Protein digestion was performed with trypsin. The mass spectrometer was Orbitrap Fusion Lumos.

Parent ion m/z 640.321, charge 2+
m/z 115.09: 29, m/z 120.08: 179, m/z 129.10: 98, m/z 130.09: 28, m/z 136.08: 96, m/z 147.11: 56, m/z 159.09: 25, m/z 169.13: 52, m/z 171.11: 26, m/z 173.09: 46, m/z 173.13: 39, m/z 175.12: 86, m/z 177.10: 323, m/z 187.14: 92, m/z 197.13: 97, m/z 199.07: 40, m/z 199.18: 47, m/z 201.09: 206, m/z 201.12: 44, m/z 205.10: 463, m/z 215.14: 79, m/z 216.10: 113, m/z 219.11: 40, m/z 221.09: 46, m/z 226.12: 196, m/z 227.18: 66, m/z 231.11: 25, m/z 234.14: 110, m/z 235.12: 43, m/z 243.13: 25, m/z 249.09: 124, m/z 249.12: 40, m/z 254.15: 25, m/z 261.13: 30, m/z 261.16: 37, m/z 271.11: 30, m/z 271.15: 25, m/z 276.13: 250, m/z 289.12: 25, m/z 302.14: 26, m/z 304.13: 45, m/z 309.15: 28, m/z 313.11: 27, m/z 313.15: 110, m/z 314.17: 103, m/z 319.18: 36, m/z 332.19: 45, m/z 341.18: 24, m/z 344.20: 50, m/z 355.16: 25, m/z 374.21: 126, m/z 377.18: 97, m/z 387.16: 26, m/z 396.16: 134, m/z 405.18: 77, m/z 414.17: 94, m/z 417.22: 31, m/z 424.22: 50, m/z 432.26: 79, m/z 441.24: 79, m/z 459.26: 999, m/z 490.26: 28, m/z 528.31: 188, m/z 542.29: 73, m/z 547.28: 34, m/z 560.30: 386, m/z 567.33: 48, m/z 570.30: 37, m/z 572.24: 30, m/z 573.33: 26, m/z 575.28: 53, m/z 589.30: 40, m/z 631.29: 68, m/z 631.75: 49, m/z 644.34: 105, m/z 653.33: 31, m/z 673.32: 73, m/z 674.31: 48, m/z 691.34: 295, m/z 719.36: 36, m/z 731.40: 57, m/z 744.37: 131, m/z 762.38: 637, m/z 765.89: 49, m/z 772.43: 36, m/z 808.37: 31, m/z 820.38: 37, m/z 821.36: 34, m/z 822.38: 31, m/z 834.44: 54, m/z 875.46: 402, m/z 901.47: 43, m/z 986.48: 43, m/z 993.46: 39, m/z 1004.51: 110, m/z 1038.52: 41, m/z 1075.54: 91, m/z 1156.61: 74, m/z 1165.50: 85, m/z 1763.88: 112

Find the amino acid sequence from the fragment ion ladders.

The precursor has m/z 640.321 and charge 2+, which gives a neutral mass of 1278.627 Da.

y series (read from the C-terminus; start 19.018, water plus a proton):
y1 147.11: +128.09 = K
y2 234.14: +87.03 = S
y4 459.26: +225.12 = maybe P + Q; order not shown
y5 560.30: +101.04 = T
y6 691.34: +131.04 = M
y7 762.38: +71.04 = A
y8 875.46: +113.08 = L/I
y9 1004.51: +129.05 = E
y10 1075.54: +71.03 = A
The last y ion falls 204.09 short of MH+, which corresponds to maybe F + G; order not shown

The b ions, taken from the N-terminus, build up from a proton (1.007):
b2 205.10: +204.09 = maybe F + G; order not shown
b3 276.13: +71.03 = A
b4 405.18: +129.05 = E
b6 589.30: +184.12 = maybe A + L/I; order not shown

Together the steps give [204.09 Da]AELAMT[225.12 Da]SK, with each open stretch written as its mass. Each L may be isoleucine.

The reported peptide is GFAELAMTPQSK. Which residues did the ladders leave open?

Gap 204.09 -> GF (204.090)
Gap 225.12 -> PQ (225.111)
The peptide's calculated mass is 1278.628 Da.

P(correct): 99%
Matched peaks: F immonium 120.08, y1-H2O 129.10, y1-NH3 130.09, y1 147.11, int. AE-CO 173.09, a2 177.10, int. AE 201.09, b2 205.10, int. EL-CO 215.14, int. FA 219.11, int. PQ 226.12, y2 234.14, int. EL 243.13, b3 276.13, int. AMT 304.13, int. PQS 313.15, int. AEL 314.17, y3-H2O 344.20, a4 377.18, b4-H2O 387.16, b4 405.18, int. LAMT 417.22, y4-H2O 441.24, y4 459.26, y5-H2O 542.29, y5 560.30, b6 589.30, y6-NH3 674.31, y6 691.34, y7-H2O 744.37, y7 762.38, y8 875.46, y9 1004.51, y10 1075.54
Likely co-fragmented peptide: SQVGDGTFPHLSQYHEKPDISGR, 4+, precursor 639.56. Ions: y1 175.12, b2 216.10, y4 432.26, y5 547.28, y6 644.34, y7 772.43, y8 901.47, y15 1763.88